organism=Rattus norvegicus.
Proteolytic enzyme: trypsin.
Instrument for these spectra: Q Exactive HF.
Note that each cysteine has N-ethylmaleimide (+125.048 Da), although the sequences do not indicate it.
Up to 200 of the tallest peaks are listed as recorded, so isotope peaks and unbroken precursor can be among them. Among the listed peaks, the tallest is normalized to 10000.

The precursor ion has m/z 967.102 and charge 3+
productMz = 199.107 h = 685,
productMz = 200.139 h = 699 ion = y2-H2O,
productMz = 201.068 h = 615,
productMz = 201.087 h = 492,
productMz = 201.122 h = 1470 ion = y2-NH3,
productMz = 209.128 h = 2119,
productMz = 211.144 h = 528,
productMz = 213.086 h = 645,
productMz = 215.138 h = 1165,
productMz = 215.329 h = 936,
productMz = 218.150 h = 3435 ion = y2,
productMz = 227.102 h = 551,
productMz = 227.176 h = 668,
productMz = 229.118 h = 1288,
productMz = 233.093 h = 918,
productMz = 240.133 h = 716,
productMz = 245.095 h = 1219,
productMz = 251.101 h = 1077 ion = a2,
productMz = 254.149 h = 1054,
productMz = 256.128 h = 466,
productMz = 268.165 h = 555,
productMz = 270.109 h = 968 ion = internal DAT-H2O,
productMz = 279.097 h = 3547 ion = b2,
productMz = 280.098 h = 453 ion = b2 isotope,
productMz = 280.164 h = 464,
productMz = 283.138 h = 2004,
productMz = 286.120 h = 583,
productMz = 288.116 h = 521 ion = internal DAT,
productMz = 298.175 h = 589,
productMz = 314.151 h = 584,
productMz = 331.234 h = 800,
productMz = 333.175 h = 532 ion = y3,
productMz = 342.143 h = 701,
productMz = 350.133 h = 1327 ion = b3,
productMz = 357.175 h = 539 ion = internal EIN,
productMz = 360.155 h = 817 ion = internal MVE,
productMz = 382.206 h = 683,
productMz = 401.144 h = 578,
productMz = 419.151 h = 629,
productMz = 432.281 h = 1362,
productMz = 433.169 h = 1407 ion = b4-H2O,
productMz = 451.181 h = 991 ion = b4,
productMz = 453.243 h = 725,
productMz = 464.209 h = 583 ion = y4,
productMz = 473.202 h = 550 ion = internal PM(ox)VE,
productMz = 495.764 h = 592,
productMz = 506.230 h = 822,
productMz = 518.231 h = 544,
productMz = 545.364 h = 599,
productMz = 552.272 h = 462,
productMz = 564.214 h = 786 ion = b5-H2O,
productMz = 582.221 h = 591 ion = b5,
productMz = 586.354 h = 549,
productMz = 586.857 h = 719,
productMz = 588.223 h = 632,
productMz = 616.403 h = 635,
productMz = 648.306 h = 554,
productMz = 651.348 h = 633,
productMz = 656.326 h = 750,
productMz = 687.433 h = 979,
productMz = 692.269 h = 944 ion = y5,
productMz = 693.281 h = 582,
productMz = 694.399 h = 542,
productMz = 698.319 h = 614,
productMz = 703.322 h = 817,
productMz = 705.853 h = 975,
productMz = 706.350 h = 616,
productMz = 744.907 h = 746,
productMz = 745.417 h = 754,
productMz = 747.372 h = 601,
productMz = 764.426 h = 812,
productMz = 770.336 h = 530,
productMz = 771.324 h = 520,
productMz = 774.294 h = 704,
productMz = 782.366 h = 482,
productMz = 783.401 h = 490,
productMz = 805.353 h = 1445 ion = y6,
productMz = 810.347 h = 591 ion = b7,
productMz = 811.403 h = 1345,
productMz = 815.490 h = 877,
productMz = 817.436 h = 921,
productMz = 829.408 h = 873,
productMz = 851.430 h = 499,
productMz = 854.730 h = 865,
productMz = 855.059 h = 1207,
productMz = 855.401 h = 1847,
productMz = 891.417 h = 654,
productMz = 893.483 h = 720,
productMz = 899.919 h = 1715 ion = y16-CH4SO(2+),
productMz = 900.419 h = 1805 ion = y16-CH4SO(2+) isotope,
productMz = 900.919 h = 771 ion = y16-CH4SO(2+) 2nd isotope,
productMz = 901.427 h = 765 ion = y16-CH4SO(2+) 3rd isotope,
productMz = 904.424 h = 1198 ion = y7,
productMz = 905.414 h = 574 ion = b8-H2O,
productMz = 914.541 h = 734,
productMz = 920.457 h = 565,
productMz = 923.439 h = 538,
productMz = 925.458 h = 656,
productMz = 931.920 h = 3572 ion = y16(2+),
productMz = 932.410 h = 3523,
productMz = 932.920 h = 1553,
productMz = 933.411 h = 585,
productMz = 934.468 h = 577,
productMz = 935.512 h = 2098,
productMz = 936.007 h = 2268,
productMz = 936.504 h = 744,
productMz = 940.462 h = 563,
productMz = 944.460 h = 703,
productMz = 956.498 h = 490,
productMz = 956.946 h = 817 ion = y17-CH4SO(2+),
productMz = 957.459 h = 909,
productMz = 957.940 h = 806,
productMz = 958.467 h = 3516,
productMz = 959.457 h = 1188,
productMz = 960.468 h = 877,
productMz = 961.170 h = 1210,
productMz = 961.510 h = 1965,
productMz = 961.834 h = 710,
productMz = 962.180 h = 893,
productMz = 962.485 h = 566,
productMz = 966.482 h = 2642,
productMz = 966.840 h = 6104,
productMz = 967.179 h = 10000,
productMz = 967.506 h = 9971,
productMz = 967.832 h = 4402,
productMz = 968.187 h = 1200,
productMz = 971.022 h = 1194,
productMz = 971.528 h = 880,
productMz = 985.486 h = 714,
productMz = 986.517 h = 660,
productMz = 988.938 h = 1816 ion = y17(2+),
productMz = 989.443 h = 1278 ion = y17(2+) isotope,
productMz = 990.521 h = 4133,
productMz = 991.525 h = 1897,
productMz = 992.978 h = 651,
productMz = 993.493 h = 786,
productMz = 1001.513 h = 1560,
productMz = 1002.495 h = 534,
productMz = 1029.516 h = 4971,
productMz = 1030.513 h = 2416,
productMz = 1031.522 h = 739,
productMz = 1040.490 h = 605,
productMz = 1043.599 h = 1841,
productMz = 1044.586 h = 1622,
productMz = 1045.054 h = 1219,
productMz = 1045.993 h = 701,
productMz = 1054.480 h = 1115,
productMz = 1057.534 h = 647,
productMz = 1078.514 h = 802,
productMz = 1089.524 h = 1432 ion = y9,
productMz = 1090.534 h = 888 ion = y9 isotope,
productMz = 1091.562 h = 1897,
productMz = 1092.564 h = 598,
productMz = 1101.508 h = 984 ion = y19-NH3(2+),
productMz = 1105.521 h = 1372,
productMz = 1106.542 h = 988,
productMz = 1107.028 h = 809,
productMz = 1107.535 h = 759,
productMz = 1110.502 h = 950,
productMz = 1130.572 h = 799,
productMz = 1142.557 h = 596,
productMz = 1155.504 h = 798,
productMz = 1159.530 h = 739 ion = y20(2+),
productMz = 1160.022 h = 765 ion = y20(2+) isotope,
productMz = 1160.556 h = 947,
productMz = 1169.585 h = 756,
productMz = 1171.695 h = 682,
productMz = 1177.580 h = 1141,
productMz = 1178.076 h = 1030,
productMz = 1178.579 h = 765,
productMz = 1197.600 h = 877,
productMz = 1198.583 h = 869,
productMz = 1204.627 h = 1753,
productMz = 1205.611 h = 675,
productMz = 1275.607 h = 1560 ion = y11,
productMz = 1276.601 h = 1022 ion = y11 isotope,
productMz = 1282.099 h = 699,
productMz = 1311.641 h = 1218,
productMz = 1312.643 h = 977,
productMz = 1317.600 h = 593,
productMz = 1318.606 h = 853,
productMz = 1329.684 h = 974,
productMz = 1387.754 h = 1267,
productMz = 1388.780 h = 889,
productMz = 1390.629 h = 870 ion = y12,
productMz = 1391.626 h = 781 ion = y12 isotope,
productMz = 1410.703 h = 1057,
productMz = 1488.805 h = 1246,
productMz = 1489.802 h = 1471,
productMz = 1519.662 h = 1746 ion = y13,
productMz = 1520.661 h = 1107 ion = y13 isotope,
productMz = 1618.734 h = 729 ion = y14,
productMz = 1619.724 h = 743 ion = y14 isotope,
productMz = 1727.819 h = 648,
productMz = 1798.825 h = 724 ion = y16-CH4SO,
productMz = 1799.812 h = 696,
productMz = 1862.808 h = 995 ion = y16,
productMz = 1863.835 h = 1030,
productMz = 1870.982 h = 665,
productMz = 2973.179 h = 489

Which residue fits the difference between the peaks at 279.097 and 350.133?
Observed difference: 71.036. Matching residue: alanine (A). Residue mass: 71.037.

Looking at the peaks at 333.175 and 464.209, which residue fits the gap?
Between the peaks lies a gap of 131.034, matching methionine (M), for which the residue mass is 131.040.

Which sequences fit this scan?
YDATMVEINPM(ox)VEDADGKVLCMDAK (99%)
Further peaks fit a co-eluting peptide: KLGGNCIFAPANVTSEKEVQAALTLAK (3+, m/z 966.85): y3 331.234, y4 432.281, y5 545.364, y6 616.403, y7 687.433, y8 815.490, b9 1029.516, y10 1043.599, y11 1171.695, b11 1197.600, b12 1311.641